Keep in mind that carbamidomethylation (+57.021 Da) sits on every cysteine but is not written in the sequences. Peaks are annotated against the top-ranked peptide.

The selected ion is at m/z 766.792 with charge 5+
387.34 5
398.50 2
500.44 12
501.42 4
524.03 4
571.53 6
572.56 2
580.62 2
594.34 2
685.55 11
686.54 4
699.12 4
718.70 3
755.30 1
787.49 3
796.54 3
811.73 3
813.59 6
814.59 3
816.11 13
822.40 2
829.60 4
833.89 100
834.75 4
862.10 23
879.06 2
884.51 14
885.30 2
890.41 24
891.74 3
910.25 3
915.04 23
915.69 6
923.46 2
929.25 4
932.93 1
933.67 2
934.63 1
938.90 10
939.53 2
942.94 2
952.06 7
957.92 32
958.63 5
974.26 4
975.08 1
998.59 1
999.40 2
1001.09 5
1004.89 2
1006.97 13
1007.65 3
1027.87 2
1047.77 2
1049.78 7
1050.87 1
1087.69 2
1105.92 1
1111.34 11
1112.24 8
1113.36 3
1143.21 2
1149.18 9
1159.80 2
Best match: unassigned

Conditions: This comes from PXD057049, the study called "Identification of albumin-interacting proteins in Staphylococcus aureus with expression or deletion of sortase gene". Taxonomy: Staphylococcus aureus. The sample: genotype: srtA deletion; treatment: albumin bait; extract: albumin pull-down. Digestion was done with trypsin. Mass spectrometer LTQ Orbitrap Elite, fragmentation CID. MS2 resolution: low (0.5 m/z tolerance).